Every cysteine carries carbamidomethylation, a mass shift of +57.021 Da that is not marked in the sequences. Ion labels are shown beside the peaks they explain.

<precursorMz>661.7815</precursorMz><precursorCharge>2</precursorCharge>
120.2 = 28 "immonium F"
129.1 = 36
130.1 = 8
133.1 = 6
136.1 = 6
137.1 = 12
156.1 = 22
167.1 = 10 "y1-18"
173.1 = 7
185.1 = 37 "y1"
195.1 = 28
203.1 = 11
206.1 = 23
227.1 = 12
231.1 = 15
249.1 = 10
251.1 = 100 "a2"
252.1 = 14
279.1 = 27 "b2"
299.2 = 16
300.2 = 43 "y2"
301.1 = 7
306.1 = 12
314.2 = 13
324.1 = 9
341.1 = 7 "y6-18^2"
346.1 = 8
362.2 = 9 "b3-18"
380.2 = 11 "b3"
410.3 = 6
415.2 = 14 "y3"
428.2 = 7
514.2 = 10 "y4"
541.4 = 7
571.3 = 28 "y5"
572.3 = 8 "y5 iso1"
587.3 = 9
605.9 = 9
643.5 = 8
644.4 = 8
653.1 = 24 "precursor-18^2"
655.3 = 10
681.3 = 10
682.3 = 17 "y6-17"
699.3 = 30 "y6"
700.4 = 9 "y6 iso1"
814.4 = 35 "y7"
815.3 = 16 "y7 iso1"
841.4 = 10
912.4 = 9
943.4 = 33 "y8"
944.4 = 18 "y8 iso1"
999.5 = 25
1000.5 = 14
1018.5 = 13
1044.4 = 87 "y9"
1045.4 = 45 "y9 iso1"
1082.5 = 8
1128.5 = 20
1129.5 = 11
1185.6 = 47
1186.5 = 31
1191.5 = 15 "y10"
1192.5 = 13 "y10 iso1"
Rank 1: MFTEDQGVDDR[+10.0083] - 0.99
Modifications: a heavy SILAC label on R11
Calculated monoisotopic mass: 1321.5484 Da
Precursor error: +0.0 ppm
Explained intensity: 56%
Bonds covered: 10 of 10
Source protein: Nuclear autoantigen Sp-100 (SP100, P23497)
Protein positions: 37-47
Measured neutral mass: 1321.548 Da
Order not shown by the fragments: none

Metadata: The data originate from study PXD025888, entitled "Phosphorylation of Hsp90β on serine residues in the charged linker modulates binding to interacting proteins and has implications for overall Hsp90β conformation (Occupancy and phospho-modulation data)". The sample under study is from Homo sapiens. MS/MS acquired on Orbitrap Fusion. Expect fragment mass errors of up to 0.5 m/z.